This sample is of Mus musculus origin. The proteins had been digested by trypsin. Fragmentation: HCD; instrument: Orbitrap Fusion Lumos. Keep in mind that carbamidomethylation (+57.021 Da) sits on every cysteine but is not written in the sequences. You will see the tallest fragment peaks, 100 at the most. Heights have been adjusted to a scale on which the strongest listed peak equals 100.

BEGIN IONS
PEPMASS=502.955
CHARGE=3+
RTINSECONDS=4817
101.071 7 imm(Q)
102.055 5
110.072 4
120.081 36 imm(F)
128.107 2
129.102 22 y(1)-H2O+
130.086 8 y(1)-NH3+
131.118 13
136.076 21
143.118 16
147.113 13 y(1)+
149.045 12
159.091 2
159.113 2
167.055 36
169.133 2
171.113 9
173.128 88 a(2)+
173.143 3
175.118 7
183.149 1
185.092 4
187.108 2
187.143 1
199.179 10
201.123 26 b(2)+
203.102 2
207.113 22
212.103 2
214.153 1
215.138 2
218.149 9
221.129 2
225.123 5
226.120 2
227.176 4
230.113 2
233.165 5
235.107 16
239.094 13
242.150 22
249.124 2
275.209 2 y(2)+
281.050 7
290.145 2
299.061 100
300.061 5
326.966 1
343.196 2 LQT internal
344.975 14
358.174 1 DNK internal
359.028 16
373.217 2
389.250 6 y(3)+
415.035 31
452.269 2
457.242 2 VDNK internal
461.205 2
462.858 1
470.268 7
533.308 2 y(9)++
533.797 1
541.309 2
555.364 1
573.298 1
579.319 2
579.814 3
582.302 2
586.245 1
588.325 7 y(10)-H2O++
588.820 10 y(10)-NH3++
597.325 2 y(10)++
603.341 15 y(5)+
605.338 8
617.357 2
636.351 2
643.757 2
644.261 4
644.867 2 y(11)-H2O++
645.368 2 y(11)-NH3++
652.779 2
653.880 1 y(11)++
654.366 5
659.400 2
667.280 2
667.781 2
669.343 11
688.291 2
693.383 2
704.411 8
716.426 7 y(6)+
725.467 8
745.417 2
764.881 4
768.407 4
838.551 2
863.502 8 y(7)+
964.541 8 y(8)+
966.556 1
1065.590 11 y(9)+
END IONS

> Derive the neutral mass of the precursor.
In daltons, 1505.843, from (m/z − 1.00728) × 3.

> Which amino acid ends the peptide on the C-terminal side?
Lysine, symbol K.

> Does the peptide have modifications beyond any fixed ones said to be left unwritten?
Negative.

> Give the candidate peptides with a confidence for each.
- SLLQTTFLVDNKK (confidence 99%)

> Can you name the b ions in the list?
b2.

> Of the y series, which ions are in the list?
y1, y2, y3, y5, y6, y7, y8, y9, y10 and y11.